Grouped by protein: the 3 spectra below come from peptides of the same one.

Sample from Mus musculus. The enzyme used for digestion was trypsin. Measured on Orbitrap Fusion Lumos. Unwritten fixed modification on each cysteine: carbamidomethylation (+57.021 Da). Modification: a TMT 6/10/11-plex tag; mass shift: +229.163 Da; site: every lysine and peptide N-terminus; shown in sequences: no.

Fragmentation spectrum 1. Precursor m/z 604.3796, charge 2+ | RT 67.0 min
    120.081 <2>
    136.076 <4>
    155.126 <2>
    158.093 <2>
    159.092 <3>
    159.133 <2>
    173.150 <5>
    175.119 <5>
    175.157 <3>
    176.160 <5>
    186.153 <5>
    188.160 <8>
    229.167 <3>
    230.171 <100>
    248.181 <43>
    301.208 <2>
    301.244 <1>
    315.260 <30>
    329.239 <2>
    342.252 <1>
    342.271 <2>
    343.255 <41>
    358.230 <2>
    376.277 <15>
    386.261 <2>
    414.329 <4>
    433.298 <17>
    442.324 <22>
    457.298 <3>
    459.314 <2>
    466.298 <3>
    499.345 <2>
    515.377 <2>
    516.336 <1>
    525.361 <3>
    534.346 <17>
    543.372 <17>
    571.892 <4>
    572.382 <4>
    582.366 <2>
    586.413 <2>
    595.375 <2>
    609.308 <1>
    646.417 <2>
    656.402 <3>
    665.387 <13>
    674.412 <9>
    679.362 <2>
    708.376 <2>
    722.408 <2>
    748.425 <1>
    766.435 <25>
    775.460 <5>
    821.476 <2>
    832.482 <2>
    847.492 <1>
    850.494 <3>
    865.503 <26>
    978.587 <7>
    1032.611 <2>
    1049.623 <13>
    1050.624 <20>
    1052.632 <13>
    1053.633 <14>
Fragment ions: tag ion at 230.171, a1 at 315.260, b1 at 343.255, y1 at 376.277, a2 at 414.329, y2 at 433.298, b2 at 442.324, a3 at 515.377, y3-H2O at 516.336, b3-H2O at 525.361, y3 at 534.346, b3 at 543.372, precursor-H2O++ at 595.375, a4 at 646.417, b4-H2O at 656.402, y4 at 665.387, b4 at 674.412, y5-H2O at 748.425, y5 at 766.435, b5 at 775.460, b6 at 832.482, y6-H2O at 847.492, y6 at 865.503
Best match: IVTMTGK
Match probability: 99%

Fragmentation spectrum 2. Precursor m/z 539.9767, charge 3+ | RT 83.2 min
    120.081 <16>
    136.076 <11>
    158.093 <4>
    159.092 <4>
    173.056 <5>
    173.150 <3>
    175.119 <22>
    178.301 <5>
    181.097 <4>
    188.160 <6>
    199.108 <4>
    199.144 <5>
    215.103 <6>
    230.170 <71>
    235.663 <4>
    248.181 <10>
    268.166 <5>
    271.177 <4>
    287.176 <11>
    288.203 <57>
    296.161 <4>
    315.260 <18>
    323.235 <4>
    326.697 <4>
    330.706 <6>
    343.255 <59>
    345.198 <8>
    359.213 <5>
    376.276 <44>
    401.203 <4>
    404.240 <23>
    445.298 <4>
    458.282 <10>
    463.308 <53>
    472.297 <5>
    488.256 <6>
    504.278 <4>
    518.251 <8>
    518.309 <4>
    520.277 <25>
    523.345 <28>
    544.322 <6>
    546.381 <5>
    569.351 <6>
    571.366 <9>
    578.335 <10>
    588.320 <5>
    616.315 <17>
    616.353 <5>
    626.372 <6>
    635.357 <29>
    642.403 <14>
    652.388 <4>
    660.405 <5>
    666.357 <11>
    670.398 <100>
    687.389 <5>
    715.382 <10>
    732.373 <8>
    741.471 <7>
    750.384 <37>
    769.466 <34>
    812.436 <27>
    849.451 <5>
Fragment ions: internal-DG at 173.056, internal-PT-H2O at 181.097, internal-PT at 199.108, internal-VV at 199.144, internal-VD at 215.103, tag ion at 230.170, a1 at 315.260, b1 at 343.255, y1 at 376.276, y2-H2O at 445.298, y2 at 463.308, b3-H2O at 523.345, y3 at 578.335, y4 at 635.357, a4 at 642.403, b4-H2O at 652.388, b4 at 670.398, y5-H2O at 732.373, a5 at 741.471, y5 at 750.384, b5 at 769.466, y6 at 849.451
Best match: IPTEVVDGDSK
Match probability: 99%

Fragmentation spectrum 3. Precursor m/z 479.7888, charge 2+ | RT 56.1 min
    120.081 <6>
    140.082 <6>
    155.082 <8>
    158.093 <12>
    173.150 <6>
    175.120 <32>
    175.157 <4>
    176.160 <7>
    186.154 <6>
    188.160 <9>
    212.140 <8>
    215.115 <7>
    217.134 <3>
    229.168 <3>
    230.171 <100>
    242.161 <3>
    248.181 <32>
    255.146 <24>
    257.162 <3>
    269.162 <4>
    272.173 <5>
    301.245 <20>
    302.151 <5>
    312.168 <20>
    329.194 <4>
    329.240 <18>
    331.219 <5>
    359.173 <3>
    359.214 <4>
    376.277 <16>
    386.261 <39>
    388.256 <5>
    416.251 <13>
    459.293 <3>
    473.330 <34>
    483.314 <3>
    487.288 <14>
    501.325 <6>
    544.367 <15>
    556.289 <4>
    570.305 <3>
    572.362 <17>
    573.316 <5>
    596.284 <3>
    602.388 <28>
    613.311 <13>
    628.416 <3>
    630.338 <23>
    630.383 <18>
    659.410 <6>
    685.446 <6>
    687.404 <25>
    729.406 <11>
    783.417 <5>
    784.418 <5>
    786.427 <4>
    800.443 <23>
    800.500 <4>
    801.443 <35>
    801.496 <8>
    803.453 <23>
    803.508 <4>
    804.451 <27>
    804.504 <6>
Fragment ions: immonium F at 120.081, y1-NH3 at 158.093, y1 at 175.120, tag ion at 230.171, y2-NH3 at 255.146, y2 at 272.173, a1 at 301.245, internal-GPF at 302.151, y3-NH3 at 312.168, y3 at 329.194, b1 at 329.240, internal-GPFG at 359.173, b2 at 386.261, b3 at 483.314, y5-NH3 at 556.289, y5 at 573.316, a4 at 602.388, y6-NH3 at 613.311, y6 at 630.338, b4 at 630.383, a5 at 659.410, b5 at 687.404
Best match: VGPFGPR
Match probability: 99%

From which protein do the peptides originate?
Erythrocyte membrane protein band 4.1 like 3 (Epb41l3, A0A5F8MPE1).

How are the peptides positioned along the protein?
IPTEVVDGDSK (516-526), IVTMTGK (589-595), VGPFGPR (707-713).

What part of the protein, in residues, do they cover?
2% (25 of 1052 residues).